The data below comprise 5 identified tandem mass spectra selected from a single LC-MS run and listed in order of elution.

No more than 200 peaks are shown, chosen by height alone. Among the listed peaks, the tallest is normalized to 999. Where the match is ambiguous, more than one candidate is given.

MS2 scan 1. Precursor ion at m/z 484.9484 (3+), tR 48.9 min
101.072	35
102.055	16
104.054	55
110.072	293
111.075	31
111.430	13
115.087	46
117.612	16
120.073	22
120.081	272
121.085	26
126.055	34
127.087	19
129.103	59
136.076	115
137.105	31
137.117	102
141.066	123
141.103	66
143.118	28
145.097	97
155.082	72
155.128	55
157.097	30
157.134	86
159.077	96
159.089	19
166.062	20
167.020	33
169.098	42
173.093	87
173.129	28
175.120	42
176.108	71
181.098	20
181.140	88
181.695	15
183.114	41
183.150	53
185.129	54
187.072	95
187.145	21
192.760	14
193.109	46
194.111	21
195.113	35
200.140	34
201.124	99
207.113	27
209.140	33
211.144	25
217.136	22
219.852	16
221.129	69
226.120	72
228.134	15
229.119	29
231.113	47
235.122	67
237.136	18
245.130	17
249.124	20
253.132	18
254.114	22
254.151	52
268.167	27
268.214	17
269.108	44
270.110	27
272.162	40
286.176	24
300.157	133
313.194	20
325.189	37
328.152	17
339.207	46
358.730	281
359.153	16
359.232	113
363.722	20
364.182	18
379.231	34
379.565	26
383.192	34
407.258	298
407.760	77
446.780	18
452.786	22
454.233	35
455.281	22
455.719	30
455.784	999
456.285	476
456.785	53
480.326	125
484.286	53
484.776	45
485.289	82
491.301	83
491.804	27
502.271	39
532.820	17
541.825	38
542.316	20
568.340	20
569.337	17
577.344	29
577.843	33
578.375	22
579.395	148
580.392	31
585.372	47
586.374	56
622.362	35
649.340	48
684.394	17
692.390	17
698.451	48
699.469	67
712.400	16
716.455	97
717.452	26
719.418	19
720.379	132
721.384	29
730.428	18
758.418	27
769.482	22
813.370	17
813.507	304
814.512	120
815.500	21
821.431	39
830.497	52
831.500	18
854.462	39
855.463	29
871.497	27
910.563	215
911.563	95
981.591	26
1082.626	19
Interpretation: ADLATAPPHVTVVR[Label:13C(6)] (very strong)
Cleavages seen: 10 of 13 | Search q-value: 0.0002 | Protein match: Leucine-rich repeat-containing protein 47 (LRRC47, Q8N1G4)
Annotated peaks:
- 110.072: immonium H
- 111.075: immonium H isotope
- 141.103: internal-AP-CO
- 145.097: internal-AT-CO
- 155.082: internal-AT-H2O
- 157.134: internal-LA-CO
- 159.077: a2+
- 169.098: internal-AP
- 173.093: internal-AT
- 173.129: internal-VT-CO
- 181.140: y1+
- 183.114: internal-VT-H2O
- 185.129: internal-LA
- 187.072: b2+
- 195.113: internal-PP
- 201.124: internal-VT
- 209.140: internal-HV-CO
- 229.119: internal-DL
- 235.122: internal-PH
- 237.136: internal-HV
- 268.167: internal-LAT-H2O
- 272.162: a3+
- 286.176: internal-LAT
- 300.157: b3+
- 358.730: y6++
- 359.232: y6++ isotope
- 407.258: y7++
- 407.760: y7++ isotope
- 446.780: y8-H2O++
- 454.233: b5-H2O+
- 455.784: y8++
- 456.285: y8++ isotope
- 456.785: y8++ 2nd isotope
- 480.326: y4+
- 491.301: y9++
- 491.804: y9++ isotope
- 532.820: y10-H2O++
- 541.825: y10++
- 568.340: y11-H2O++
- 577.344: y11++
- 577.843: y11++ isotope
- 579.395: y5+
- 716.455: y6+
- 717.452: y6+ isotope
- 813.507: y7+
- 814.512: y7+ isotope
- 910.563: y8+
- 911.563: y8+ isotope
- 981.591: y9+

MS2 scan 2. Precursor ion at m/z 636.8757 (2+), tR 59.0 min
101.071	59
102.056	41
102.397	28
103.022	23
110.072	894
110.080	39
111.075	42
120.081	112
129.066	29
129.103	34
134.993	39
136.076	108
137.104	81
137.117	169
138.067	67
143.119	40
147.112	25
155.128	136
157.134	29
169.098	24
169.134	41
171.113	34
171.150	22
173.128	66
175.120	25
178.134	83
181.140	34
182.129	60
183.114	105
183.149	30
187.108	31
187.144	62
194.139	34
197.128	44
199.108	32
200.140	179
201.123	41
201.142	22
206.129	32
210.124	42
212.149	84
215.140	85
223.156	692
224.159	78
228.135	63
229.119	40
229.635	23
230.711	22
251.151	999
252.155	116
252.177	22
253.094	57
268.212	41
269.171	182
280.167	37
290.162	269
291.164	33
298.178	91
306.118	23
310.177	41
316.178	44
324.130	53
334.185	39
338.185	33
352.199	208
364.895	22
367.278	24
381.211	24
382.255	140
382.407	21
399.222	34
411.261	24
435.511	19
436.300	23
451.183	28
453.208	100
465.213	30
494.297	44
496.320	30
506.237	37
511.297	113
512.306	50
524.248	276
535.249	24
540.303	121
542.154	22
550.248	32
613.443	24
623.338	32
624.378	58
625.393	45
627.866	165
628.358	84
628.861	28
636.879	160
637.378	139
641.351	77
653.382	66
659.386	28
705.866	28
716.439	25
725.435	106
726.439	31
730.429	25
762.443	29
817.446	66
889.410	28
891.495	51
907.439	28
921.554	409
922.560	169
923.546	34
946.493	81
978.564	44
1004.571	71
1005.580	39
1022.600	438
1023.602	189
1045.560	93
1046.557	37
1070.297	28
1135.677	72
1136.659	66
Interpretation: HLTPVTLELGGK[Label:13C(6)15N(2)] (very strong)
Cleavages seen: 10 of 11 | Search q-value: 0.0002
Annotated peaks:
- 102.056: immonium E
- 110.072: immonium H
- 111.075: immonium H isotope
- 137.117: y1-H2O+
- 143.119: internal-LG-CO
- 155.128: y1+
- 169.134: internal-PV-CO
- 171.113: internal-LG
- 173.128: internal-VT-CO
- 183.114: internal-VT-H2O
- 187.144: internal-LT-CO
- 194.139: y2-H2O+
- 197.128: internal-PV
- 199.108: internal-TP
- 201.123: internal-VT
- 212.149: y2+
- 215.140: internal-LT
- 223.156: a2+
- 224.159: a2+ isotope
- 228.135: internal-LGG
- 251.151: b2+
- 252.155: b2+ isotope
- 269.171: y3+
- 280.167: internal-TPV-H2O
- 298.178: internal-TPV
- 316.178: b6-H2O++
- 334.185: b3-H2O+
- 352.199: b3+
- 382.255: y4+
- 399.222: internal-TPVT
- 411.261: internal-LTPV
- 511.297: y5+
- 540.303: internal-PVTLE
- 624.378: y6+
- 627.866: precursor-H2O++
- 628.358: precursor-NH3++
- 628.861: precursor-NH3++ isotope
- 636.879: precursor++
- 637.378: precursor++ isotope
- 725.435: y7+
- 726.439: y7+ isotope
- 891.495: b8+
- 921.554: y9+
- 922.560: y9+ isotope
- 1004.571: b9+
- 1005.580: b9+ isotope
- 1022.600: y10+
- 1023.602: y10+ isotope
- 1135.677: y11+

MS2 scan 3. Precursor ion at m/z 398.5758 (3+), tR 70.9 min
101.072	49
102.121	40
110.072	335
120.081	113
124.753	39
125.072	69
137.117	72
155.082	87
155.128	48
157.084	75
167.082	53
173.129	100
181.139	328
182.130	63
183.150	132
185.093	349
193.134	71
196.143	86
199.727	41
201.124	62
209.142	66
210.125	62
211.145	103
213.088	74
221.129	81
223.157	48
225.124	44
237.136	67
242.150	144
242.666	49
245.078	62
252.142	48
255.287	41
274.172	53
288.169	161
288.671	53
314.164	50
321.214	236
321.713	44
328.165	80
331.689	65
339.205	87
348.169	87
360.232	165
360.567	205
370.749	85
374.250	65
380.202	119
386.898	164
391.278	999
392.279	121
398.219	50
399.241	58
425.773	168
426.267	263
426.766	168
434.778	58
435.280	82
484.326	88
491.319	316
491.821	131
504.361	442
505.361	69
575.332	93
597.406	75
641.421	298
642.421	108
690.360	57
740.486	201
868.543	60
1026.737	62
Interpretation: DPLQVHLPLR[Label:13C(6)] (very strong)
Cleavages seen: 8 of 9 | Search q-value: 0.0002 | Protein match: Calcium uniporter protein, mitochondrial (MCU, Q8NE86)
Annotated peaks:
- 101.072: immonium Q
- 110.072: immonium H
- 181.139: y1+
- 183.150: internal-PL-CO
- 185.093: a2+
- 196.143: y3++
- 209.142: internal-VH-CO
- 211.145: internal-PL
- 213.088: b2+
- 237.136: internal-VH
- 242.150: internal-LQ
- 321.214: y5++
- 321.713: y5++ isotope
- 339.205: internal-PLQ
- 360.232: y9+++
- 360.567: y9+++ isotope
- 370.749: y6++
- 374.250: y3-NH3+
- 391.278: y3+
- 392.279: y3+ isotope
- 426.267: y7-NH3++
- 426.766: y7-NH3++ isotope
- 434.778: y7++
- 491.319: y8++
- 491.821: y8++ isotope
- 504.361: y4+
- 505.361: y4+ isotope
- 575.332: internal-PLQVH
- 641.421: y5+
- 642.421: y5+ isotope
- 690.360: b6+
- 740.486: y6+
- 868.543: y7+

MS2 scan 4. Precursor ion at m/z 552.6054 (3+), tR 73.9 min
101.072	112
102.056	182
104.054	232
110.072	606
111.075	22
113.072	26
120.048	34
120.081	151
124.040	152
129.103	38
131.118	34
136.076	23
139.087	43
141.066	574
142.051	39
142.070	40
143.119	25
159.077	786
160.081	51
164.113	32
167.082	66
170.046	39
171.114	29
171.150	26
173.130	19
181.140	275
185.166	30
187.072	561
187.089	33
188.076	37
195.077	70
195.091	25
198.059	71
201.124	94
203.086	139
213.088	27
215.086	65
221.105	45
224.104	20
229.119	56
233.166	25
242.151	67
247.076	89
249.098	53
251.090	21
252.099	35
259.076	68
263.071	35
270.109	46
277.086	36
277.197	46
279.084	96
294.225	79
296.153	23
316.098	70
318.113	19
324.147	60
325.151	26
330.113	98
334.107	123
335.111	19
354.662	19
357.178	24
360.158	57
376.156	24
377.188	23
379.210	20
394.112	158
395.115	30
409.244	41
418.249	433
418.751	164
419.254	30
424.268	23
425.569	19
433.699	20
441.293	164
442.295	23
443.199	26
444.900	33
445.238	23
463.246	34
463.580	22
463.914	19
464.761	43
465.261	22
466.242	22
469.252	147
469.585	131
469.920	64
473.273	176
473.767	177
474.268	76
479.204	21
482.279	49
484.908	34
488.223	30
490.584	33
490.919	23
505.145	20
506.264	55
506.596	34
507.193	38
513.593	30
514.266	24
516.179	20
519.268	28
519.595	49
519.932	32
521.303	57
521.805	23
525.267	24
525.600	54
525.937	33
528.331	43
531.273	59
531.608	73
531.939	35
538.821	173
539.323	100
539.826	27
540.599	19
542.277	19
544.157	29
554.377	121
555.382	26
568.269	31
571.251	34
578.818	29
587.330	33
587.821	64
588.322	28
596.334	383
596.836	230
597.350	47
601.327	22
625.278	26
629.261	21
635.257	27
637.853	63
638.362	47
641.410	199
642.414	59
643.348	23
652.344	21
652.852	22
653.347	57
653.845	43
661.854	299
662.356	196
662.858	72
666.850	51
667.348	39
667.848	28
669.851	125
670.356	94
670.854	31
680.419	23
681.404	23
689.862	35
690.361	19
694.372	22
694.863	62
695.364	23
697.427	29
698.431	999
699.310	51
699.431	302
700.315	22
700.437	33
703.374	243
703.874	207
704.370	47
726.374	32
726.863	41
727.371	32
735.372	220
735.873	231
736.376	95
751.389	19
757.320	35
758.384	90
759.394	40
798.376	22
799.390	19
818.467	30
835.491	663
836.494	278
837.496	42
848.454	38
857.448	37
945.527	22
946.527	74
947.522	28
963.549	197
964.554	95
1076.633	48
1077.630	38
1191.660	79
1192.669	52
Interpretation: GEM[Oxidation]MDLQHGSLFLR[Label:13C(6)] (very strong)
Cleavages seen: 12 of 13 | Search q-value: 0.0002 | Protein match: L-lactate dehydrogenase A chain (LDHA, P00338)
Annotated peaks:
- 101.072: immonium Q
- 102.056: immonium E
- 104.054: immonium M
- 110.072: immonium H
- 111.075: immonium H isotope
- 120.081: immonium F
- 159.077: a2+
- 160.081: a2+ isotope
- 164.113: y1-NH3+
- 173.130: internal-SL-CO
- 181.140: y1+
- 187.072: b2+
- 188.076: b2+ isotope
- 201.124: internal-SL
- 229.119: internal-DL
- 242.151: internal-LQ
- 247.076: internal-MD
- 251.090: internal-M[Oxidation]M-CO
- 259.076: internal-EM[Oxidation]-H2O
- 270.109: b3-CH4SO+
- 277.086: internal-EM[Oxidation]
- 277.197: y2-NH3+
- 279.084: internal-M[Oxidation]M
- 294.225: y2+
- 316.098: b3-H2O+
- 334.107: b3+
- 335.111: b3+ isotope
- 357.178: internal-DLQ
- 360.158: internal-MDL
- 379.210: internal-LQH
- 394.112: internal-M[Oxidation]MD
- 395.115: internal-M[Oxidation]MD isotope
- 409.244: y7-H2O++
- 418.249: y7++
- 418.751: y7++ isotope
- 419.254: y7++ 2nd isotope
- 424.268: y3-NH3+
- 441.293: y3+
- 442.295: y3+ isotope
- 473.273: y8-H2O++
- 473.767: y8-NH3++
- 474.268: y8-NH3++ isotope
- 482.279: y8++
- 490.584: y12+++
- 490.919: y12+++ isotope
- 507.193: internal-M[Oxidation]MDL
- 516.179: b5-CH4SO+
- 531.273: precursor-CH4SO+++
- 531.608: precursor-CH4SO+++ isotope
- 531.939: precursor-CH4SO+++ 2nd isotope
- 538.821: y9++
- 539.323: y9++ isotope
- 539.826: y9++ 2nd isotope
- 554.377: y4+
- 555.382: y4+ isotope
- 587.330: y10-H2O++
- 587.821: y10-NH3++
- 588.322: y10-NH3++ isotope
- 596.334: y10++
- 596.836: y10++ isotope
- 629.261: b6-CH4SO+
- 641.410: y5+
- 642.414: y5+ isotope
- 652.852: y11-H2O++
- 653.347: y11-NH3++
- 653.845: y11-NH3++ isotope
- 661.854: y11++
- 662.356: y11++ isotope
- 662.858: y11++ 2nd isotope
- 680.419: y6-H2O+
- 681.404: y6-NH3+
- 698.431: y6+
- 699.431: y6+ isotope
- 700.437: y6+ 2nd isotope
- 703.374: y12-CH4SO++
- 703.874: y12-CH4SO++ isotope
- 704.370: y12-CH4SO++ 2nd isotope
- 726.374: y12-H2O++
- 726.863: y12-NH3++
- 727.371: y12-NH3++ isotope
- 735.372: y12++
- 735.873: y12++ isotope
- 736.376: y12++ 2nd isotope
- 757.320: b7-CH4SO+
- 818.467: y7-NH3+
- 835.491: y7+
- 836.494: y7+ isotope
- 837.496: y7+ 2nd isotope
- 946.527: y8-NH3+
- 963.549: y8+
- 964.554: y8+ isotope
- 1076.633: y9+
- 1077.630: y9+ isotope
- 1191.660: y10+
- 1192.669: y10+ isotope

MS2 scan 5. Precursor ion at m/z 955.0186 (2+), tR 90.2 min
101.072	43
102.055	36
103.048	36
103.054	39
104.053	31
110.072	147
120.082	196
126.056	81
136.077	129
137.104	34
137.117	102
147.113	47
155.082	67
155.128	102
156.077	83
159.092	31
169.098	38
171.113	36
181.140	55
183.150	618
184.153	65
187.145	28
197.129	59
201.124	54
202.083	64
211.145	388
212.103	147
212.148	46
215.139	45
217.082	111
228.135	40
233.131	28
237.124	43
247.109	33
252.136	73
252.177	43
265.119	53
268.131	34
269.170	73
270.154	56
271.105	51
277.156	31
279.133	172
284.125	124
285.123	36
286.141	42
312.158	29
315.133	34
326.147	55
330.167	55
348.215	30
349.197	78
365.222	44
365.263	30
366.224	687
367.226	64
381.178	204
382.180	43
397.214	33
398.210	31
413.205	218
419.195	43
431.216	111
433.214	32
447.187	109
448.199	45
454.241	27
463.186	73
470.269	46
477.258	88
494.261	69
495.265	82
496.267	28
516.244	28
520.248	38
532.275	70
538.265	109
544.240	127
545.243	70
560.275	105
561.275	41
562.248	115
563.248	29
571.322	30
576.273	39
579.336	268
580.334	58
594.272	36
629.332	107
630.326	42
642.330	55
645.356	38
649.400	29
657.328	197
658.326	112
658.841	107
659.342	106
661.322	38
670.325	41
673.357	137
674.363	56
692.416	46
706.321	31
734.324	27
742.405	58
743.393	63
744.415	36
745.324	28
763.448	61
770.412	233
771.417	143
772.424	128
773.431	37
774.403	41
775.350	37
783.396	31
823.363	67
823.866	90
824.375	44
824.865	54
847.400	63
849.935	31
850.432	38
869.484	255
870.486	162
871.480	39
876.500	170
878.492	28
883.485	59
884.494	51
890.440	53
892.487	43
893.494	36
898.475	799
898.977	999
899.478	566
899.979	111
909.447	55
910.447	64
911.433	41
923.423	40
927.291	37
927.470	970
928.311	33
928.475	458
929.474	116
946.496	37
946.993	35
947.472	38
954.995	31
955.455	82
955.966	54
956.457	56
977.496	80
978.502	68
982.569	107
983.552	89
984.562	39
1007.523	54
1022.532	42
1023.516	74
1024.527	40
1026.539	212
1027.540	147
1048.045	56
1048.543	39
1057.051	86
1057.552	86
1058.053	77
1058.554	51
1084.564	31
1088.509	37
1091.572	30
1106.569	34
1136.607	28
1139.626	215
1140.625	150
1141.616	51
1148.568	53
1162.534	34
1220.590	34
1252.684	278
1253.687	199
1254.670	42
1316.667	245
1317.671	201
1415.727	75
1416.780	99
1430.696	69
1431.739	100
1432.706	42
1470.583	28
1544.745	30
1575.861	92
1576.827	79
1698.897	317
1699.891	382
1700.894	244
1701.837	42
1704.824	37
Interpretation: LPPGEYILVPSTFEPNK[Label:13C(6)15N(2)] (very strong)
Cleavages seen: 14 of 16 | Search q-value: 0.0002 | Protein match: Calpain-2 catalytic subunit (CAPN2, P17655)
Annotated peaks:
- 102.055: immonium E
- 120.082: immonium F
- 136.077: immonium Y
- 137.117: y1-H2O+
- 155.082: internal-PG
- 155.128: y1+
- 183.150: a2+
- 184.153: a2+ isotope
- 197.129: internal-VP
- 211.145: b2+
- 212.103: internal-PN
- 212.148: b2+ isotope
- 252.136: internal-PPG
- 268.131: internal-PST-H2O
- 269.170: y2+
- 277.156: internal-YI
- 284.125: internal-PGE
- 286.141: internal-PST
- 348.215: y3-H2O+
- 349.197: y3-NH3+
- 365.222: b4+
- 366.224: y3+
- 367.226: y3+ isotope
- 381.178: internal-PPGE
- 382.180: internal-PPGE isotope
- 447.187: internal-PGEY
- 477.258: y4-H2O+
- 494.261: b5+
- 495.265: y4+
- 496.267: y4+ isotope
- 544.240: internal-PPGEY
- 545.243: internal-PPGEY isotope
- 560.275: internal-PGEYI
- 561.275: internal-PGEYI isotope
- 629.332: a6+
- 642.330: y5+
- 657.328: b6+
- 658.326: b6+ isotope
- 673.357: internal-PGEYIL
- 674.363: internal-PGEYIL isotope
- 743.393: y6+
- 770.412: b7+
- 771.417: b7+ isotope
- 772.424: b7+ 2nd isotope
- 773.431: b7+ 3rd isotope
- 849.935: y15++
- 850.432: y15++ isotope
- 883.485: b8+
- 884.494: b8+ isotope
- 898.475: y16++
- 898.977: y16++ isotope
- 899.478: y16++ 2nd isotope
- 899.979: y16++ 3rd isotope
- 909.447: y8-H2O+
- 910.447: y8-NH3+
- 927.470: y8+
- 928.475: y8+ isotope
- 929.474: y8+ 2nd isotope
- 946.496: precursor-NH3++
- 946.993: precursor-NH3++ isotope
- 982.569: b9+
- 1026.539: y9+
- 1027.540: y9+ isotope
- 1139.626: y10+
- 1140.625: y10+ isotope
- 1252.684: y11+
- 1253.687: y11+ isotope
- 1698.897: y15+
- 1699.891: y15+ isotope
- 1700.894: y15+ 2nd isotope

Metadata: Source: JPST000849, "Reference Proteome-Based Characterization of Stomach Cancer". The sample is from Homo sapiens. Gastric cancer cell lysates mixed with a heavy SILAC-labelled reference proteome, digested, peptides fractionated, and fractions analysed by LC-MS/MS on a Q Exactive. Experimental condition: strain: SNU-16; material: cells; health: stomach cancer; fraction: fraction 6. For digestion, trypsin was used. Mass spectrometer Q Exactive, fragmentation HCD.